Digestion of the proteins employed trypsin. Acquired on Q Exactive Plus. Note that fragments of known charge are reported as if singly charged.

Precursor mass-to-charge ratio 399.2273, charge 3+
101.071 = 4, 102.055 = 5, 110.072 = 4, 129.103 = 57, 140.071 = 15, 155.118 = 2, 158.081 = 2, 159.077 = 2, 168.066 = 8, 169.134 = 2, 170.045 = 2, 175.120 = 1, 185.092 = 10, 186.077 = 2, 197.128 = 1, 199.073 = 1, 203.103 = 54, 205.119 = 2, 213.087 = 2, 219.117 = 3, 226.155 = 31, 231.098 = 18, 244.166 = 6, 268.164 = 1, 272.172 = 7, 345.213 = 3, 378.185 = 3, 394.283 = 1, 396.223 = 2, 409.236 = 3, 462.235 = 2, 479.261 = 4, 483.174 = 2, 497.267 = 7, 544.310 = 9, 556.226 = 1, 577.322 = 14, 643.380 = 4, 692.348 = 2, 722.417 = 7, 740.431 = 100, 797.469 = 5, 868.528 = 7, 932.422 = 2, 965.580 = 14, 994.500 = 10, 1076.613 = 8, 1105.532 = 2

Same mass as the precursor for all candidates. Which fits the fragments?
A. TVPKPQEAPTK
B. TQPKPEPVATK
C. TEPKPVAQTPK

Option C: TEPKPVAQTPK.

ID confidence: 99%
Assignments: 244.166 y(2), 345.213 y(3), 544.310 y(5), 643.380 y(6), 740.431 y(7), 868.528 y(8), 965.580 y(9), 231.098 b(2), 129.103 y(1)-H2O, 226.155 y(2)-H2O, 722.417 y(7)-H2O, 1076.613 y(10)-H2O, 213.087 b(2)-H2O, 203.103 a(2), 169.134 int. PV-CO, 197.128 int. PV, 268.164 int. PVA, 396.223 int. PVAQ, 101.071 Q immonium, 102.055 E immonium